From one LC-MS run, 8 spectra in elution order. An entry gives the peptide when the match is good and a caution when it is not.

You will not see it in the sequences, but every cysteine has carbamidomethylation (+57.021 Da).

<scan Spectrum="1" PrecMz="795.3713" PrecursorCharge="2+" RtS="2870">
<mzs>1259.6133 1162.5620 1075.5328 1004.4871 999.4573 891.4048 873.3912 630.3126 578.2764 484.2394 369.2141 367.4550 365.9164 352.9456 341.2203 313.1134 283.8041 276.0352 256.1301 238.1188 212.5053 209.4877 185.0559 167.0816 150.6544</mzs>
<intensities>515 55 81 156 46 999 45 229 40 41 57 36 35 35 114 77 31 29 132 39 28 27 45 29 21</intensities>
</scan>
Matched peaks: {"b2-H2O": 185.0559, "internal-PSA-H2O": 238.1188, "internal-PSA": 256.1301, "b3-H2O": 313.1134, "internal-PSAL": 369.2141, "y5": 578.2764, "y12(2+)": 630.3126, "y8-H2O": 873.3912, "y8": 891.4048, "y9": 1004.4871, "y10": 1075.5328, "y11": 1162.5620, "y12": 1259.6133}
Proposed peptide: DSQPSALPSEQESSK
Confidence: fairly confident, 90%
Calculated mass: 1588.7217 Da

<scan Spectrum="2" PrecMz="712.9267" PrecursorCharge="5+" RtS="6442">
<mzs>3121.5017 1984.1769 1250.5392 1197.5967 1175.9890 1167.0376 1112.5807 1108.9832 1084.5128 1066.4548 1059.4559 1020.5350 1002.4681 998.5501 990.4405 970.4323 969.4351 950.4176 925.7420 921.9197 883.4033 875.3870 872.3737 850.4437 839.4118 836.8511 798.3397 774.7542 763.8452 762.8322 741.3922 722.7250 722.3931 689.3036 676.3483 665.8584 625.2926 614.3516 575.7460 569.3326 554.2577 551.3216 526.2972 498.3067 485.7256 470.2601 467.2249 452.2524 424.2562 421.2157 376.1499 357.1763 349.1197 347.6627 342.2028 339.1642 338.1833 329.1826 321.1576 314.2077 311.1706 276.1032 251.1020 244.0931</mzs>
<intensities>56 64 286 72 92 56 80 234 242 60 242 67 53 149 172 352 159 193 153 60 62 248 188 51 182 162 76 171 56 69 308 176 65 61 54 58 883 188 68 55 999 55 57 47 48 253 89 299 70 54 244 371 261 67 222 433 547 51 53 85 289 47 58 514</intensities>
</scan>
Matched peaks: {"b2": 244.0931, "internal-YS": 251.1020, "internal-SMG": 276.1032, "y2-NH3": 321.1576, "a3": 329.1826, "y2": 338.1833, "b3-H2O": 339.1642, "y6-H2O(2+)": 347.6627, "b3": 357.1763, "internal-PYD": 376.1499, "b4-H2O": 452.2524, "y3": 467.2249, "b4": 470.2601, "b5-H2O": 551.3216, "y4": 554.2577, "b5": 569.3326, "y5": 625.2926, "y7": 875.3870, "b25(3+)": 950.4176, "y10": 1250.5392}
Proposed peptide: ENILVSMGAVGEGFHNYHHAFPYDYSASEYR
Confidence: fairly confident, 90%
Calculated mass: 3559.5892 Da

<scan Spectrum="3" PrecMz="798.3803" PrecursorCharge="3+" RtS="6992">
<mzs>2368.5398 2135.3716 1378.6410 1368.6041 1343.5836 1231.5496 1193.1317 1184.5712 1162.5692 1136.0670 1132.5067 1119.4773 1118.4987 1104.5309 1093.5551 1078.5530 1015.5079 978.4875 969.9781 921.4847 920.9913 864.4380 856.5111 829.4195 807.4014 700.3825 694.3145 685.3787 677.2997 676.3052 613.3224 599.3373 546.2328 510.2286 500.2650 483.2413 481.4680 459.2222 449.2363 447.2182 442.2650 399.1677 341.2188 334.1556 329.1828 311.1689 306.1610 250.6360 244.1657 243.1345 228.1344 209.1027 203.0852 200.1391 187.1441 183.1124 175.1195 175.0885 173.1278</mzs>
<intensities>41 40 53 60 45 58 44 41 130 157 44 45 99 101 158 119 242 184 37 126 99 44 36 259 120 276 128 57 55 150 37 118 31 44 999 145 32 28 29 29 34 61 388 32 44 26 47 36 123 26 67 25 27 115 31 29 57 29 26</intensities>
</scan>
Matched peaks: {"a2": 173.1278, "y1": 175.1195, "b2-H2O": 183.1124, "internal-LE": 243.1345, "y4(2+)": 250.6360, "y2": 306.1610, "b3-H2O": 311.1689, "b3": 329.1828, "internal-FW": 334.1556, "b4": 442.2650, "y4-NH3": 483.2413, "y4": 500.2650, "y5": 599.3373, "y6": 700.3825, "b8": 829.4195, "y8": 1015.5079, "b10": 1118.4987, "y9": 1162.5692, "b11": 1231.5496, "b12": 1378.6410}
Proposed peptide: VTQLEGNSCEIFWETVPPMR
Confidence: confident, 99%
Calculated mass: 2392.1192 Da

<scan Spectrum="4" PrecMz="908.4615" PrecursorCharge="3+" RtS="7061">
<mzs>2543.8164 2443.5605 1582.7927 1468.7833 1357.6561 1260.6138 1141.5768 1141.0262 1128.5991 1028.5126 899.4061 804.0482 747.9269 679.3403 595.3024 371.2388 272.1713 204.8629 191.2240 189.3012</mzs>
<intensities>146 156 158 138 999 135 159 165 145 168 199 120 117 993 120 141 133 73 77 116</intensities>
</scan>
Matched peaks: {"y2": 272.1713, "y3": 371.2388, "y12(2+)": 679.3403, "b9": 1028.5126, "b10": 1141.5768, "y11": 1260.6138, "y12": 1357.6561, "y15": 1582.7927}
Proposed peptide: GTNHLLFNMLPGAPPDYNTALDVPR
Confidence: fairly confident, 90%
Calculated mass: 2722.3537 Da

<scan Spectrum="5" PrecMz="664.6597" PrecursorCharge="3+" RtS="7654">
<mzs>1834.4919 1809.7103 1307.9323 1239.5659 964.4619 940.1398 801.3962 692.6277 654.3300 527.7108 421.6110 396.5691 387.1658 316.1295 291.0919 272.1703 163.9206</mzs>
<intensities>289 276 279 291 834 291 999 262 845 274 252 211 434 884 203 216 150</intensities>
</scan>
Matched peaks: {"y2": 272.1703, "b3": 316.1295, "b4": 387.1658, "y6": 654.3300, "y7": 801.3962, "y8": 964.4619}
Proposed peptide: [-17.0265]-QGFAATLEQVYFGTSHPR
Confidence: fairly confident, 90%
Calculated mass: 1990.9537 Da

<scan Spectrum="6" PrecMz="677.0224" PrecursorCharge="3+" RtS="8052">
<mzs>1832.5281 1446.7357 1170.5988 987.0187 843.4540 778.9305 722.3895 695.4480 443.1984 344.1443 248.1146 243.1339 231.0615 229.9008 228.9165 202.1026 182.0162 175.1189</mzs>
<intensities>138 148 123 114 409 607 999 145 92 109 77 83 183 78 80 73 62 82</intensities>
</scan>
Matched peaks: {"y1": 175.1189, "b2": 231.0615, "internal-LE": 243.1339, "b3": 344.1443, "y11(2+)": 722.3895, "y12(2+)": 778.9305, "y13(2+)": 843.4540}
Proposed peptide: DDLELPWRPLYDLVER
Confidence: fairly confident, 90%
Calculated mass: 2028.0316 Da

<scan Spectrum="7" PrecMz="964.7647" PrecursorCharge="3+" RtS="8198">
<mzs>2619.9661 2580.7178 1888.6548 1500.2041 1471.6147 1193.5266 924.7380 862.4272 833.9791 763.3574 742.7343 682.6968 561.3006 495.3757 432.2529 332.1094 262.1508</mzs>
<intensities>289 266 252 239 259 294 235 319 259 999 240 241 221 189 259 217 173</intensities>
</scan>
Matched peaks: {"y2": 262.1508, "b3": 332.1094, "y4": 432.2529, "y5": 561.3006, "y7": 763.3574, "y8": 862.4272, "y11": 1193.5266}
Proposed peptide: DDTPLFLNDTSAFDFSDEVSDEGLSR
Confidence: fairly confident, 90%
Calculated mass: 2891.2621 Da

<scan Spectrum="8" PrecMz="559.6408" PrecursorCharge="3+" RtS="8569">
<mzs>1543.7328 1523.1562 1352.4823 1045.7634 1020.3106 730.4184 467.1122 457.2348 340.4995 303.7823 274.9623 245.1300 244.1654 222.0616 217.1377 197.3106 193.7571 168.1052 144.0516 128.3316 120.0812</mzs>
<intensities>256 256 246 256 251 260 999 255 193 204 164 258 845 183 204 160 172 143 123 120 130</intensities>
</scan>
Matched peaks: {"imm(F)": 120.0812, "a2": 217.1377, "y2": 244.1654, "b2": 245.1300, "y6": 730.4184}
Proposed peptide: IMFVDEVLMIELPK
Confidence: tentative, 60%
Competing matches: none of these - tentative, 40%

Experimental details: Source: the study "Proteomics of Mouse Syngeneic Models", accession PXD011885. Organism: Mus musculus. Ten commonly used mouse syngeneic tumor models were characterised by proteomics, alongside genomics and transcriptomics, to compare them with human tumors for immuno-oncology model selection. Cells grown in vitro and tumors grown in immunocompetent strain-matched mice were split into membrane-enriched and soluble fractions. These runs are membrane fractions, one per model. Conditions of this sample: strain: LLCsr; tumor type: lung cancer; extract: membrane-enriched fraction. Digestion enzyme: trypsin. Instrument = Q Exactive; fragmentation = HCD.